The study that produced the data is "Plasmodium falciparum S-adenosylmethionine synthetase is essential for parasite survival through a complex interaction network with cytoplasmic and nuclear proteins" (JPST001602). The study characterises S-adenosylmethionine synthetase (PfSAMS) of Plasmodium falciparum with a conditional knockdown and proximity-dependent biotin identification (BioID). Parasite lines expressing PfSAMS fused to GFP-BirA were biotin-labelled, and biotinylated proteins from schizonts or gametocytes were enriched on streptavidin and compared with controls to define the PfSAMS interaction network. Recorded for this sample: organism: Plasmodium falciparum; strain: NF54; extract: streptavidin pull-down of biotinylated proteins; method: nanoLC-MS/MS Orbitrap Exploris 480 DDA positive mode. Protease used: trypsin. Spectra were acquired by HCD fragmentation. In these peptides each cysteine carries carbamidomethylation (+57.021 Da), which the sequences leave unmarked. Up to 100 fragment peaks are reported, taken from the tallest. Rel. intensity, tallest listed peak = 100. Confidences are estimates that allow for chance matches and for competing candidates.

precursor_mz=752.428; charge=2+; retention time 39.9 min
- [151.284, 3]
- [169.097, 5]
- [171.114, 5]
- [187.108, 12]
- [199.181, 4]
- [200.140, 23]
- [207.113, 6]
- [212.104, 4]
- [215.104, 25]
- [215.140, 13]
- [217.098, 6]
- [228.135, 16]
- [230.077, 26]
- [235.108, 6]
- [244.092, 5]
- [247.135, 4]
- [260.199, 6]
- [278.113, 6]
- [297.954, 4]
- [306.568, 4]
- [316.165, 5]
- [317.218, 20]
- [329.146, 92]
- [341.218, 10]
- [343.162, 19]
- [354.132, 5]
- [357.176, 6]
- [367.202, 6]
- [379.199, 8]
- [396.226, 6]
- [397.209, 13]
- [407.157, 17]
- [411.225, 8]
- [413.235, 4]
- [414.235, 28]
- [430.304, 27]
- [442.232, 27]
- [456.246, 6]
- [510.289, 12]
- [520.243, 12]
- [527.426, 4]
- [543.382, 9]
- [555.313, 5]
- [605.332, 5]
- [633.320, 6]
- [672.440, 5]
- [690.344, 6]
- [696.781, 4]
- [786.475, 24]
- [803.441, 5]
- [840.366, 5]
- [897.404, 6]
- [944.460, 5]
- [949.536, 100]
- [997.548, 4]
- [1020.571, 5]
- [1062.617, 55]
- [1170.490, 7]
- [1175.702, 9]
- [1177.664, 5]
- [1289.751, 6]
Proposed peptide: VDNLIYNEILGIK
How sure: 0.99
Modified residues: none | Elemental formula: C69H114N16O21 | Calculated mass: 1502.8344 Da | Cleavages seen: 10 of 12 | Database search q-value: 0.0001 | Order not fixed by the main ion series: V1-D2, I12-K13
Matched peaks: 949.536: y8, 329.146: b3, 1062.617: y9, 414.235: a4, 430.304: y4, 442.232: b4, 230.077: int(DN), 215.104: b2, 786.475: y7, 200.140: int(NL-CO), 317.218: y3, 343.162: int(DNL), 407.157: int(YNE), 228.135: int(NL), 187.108: a2, 520.243: int(IYNE), 341.218: int(NLI), 543.382: y5, 1175.702: y10, 260.199: y2, 1289.751: y11, 357.176: int(NEI), 456.246: int(DNLI), 278.113: int(YN), 672.440: y6, 171.114: int(LG), 244.092: int(NE), 555.313: b5